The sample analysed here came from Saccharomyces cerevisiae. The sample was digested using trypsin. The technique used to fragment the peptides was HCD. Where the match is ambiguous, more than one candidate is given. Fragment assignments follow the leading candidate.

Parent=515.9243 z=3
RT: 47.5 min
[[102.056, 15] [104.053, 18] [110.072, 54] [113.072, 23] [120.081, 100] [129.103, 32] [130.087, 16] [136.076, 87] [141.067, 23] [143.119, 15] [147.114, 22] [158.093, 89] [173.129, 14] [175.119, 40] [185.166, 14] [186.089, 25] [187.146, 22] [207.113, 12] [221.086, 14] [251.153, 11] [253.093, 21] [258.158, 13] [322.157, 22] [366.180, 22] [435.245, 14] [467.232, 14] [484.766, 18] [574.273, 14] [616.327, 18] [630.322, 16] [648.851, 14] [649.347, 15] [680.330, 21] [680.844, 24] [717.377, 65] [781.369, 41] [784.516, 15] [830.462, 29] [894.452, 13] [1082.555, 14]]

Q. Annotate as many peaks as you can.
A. a2 (158.09), y6-CH4SO (717.38), imm(H) (110.07), y6 (781.37), y1 (175.12), y7-CH4SO (830.46), b2 (186.09), y11++ (680.84), internal LDH (366.18), y2 (322.16), y5 (680.33), imm(M) (104.05), y5-CH4SO (616.33), y10++ (630.32), internal TLDH (467.23), y9-CH4SO (1082.56), y3 (435.25), y2-CH4SO (258.16), y7 (894.45)

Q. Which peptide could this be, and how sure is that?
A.
#1 NATLDHITNMIM[+15.9949]R: highly likely, 95%

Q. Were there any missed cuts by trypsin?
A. No.

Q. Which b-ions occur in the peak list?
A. b2.

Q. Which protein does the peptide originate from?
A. Small ribosomal subunit protein uS7m (RSM7, P47150), residues 111 to 123.